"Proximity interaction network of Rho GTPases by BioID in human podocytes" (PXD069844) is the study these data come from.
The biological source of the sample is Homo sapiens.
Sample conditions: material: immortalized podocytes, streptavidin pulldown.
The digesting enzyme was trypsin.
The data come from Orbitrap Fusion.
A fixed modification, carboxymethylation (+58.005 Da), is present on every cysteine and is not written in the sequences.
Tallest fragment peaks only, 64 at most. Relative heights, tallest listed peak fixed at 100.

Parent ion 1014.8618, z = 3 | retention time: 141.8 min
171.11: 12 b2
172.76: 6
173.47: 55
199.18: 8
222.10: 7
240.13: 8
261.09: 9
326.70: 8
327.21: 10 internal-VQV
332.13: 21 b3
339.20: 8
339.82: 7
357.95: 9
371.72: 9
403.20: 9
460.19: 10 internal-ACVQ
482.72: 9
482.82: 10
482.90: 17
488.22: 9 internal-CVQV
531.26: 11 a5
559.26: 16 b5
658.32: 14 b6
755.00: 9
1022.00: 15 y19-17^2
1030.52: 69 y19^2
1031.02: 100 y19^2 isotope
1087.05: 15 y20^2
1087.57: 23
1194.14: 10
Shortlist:
- VACVQVVIIPCGITNALSEEDKEALIAK (prob. 0.60)
Precursor neutral mass: 3041.564 Da